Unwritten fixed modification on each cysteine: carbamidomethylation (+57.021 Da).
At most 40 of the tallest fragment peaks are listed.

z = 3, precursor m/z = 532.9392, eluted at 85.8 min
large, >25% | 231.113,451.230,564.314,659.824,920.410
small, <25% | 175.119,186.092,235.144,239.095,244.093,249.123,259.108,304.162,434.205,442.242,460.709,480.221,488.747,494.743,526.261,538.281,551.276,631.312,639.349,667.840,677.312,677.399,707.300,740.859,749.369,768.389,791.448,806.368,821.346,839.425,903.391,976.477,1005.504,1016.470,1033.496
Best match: VYREEENLIFER
Confidence in the match: confident, 99%
PTMs: none
Calculated mass: 1595.7944 Da
Precursor error: +0.9 ppm
Explained intensity: 60%
Cleavages seen: 8 of 11
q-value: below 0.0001
Protein match: Adenosylmethionine-8-amino-7-oxononanoate aminotransferase (bioA, O66557)
Organism: Aquifex aeolicus
Residues whose order the peaks leave open: R3-E6
Interpreted peaks: [(175.119, "y1"), (304.162, "y2"), (451.230, "y3"), (564.314, "y4"), (677.399, "y5"), (791.448, "y6"), (667.840, "y10^2"), (749.369, "y11^2"), (806.368, "b6"), (920.410, "b7"), (460.709, "b7^2"), (1033.496, "b8"), (434.205, "y3-NH3"), (740.859, "y11-NH3^2"), (903.391, "b7-NH3"), (1016.470, "b8-NH3"), (235.144, "a2"), (1005.504, "a8"), (244.093, "EN internal")]
Probably mixed in: EFGGEVHAEISYTR, 3+, precursor 532.25. Ions: y4 526.261, y5 639.349, y6 768.389, y7 839.425

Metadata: The material is from Aquifex aeolicus. Conditions of this sample: strain: VF5; material: cells; medium: SME mineral medium with H2/CO2 and thiosulfate; time: late exponential phase; extract: soluble fraction. The peptides come from proteins digested with trypsin. Note that the data were acquired on Q Exactive with HCD fragmentation.